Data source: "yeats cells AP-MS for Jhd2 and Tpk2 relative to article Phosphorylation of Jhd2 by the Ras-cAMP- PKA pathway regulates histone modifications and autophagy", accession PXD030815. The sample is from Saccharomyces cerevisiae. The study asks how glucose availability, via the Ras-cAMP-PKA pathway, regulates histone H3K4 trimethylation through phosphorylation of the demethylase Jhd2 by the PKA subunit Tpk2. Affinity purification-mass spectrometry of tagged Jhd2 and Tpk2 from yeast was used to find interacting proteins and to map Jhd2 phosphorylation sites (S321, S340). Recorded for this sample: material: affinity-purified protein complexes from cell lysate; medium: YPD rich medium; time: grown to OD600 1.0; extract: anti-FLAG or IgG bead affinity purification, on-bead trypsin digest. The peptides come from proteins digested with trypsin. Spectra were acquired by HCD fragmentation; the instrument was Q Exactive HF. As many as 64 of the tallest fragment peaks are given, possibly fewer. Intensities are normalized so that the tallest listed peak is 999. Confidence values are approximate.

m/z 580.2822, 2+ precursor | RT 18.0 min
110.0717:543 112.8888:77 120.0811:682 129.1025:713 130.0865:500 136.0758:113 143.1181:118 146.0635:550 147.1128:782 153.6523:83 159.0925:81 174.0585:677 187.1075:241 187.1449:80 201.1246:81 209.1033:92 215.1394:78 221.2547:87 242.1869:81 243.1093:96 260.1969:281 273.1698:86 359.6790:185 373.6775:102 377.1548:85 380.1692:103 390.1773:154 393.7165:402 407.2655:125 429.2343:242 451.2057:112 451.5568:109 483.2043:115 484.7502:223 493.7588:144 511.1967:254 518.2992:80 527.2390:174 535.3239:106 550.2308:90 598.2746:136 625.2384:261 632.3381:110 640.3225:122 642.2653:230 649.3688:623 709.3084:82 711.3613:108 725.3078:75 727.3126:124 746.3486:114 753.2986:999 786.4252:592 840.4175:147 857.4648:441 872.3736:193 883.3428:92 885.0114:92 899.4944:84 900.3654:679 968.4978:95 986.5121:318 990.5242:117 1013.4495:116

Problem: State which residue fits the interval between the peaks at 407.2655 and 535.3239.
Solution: The gap is 128.0584, which matches glutamine (Q), residue mass 128.0586.

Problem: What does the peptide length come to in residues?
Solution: 9 residues long.

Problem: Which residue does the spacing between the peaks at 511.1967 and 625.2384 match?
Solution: Measured gap 114.0417 versus residue mass 114.0429: a match to asparagine (N).

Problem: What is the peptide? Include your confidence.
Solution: [+42.0106]-MEAHNQFLK
Reliability: 99%
Other contenders: none

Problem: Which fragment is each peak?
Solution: 110.0717 H immonium, 120.0811 F immonium, 129.1025 y(1)-H2O, 130.0865 y(1)-NH3, 146.0635 a(1), 147.1128 y(1), 174.0585 b(1), 209.1033 internal AH, 242.1869 y(2)-H2O, 243.1093 internal NQ, 260.1969 y(2), 377.1548 b(6)^2, 380.1692 internal HNQ, 390.1773 internal NQF, 393.7165 y(6)^2, 407.2655 y(3), 429.2343 y(7)^2, 451.2057 internal AHNQ, 483.2043 a(4), 484.7502 y(8)-H2O^2, 493.7588 y(8)^2, 511.1967 b(4), 518.2992 y(4)-NH3, 527.2390 internal HNQF, 535.3239 y(4), 625.2384 b(5), 632.3381 y(5)-NH3, 649.3688 y(5), 725.3078 a(6), 753.2986 b(6), 786.4252 y(6), 857.4648 y(7), 872.3736 a(7), 883.3428 b(7)-NH3, 900.3654 b(7), 968.4978 y(8)-H2O, 986.5121 y(8), 1013.4495 b(8)

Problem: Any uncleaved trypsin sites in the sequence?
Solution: Zero.

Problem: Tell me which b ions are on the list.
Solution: b1, b4, b5, b6, b7 and b8.

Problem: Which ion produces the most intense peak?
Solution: m/z 753.2986 is identified as b(6), representing the first 6 residues (MEAHNQ), charge 1+.

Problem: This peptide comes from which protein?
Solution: Ribonucleoside-diphosphate reductase small chain 2 (RNR4, P49723), residues 1 to 9.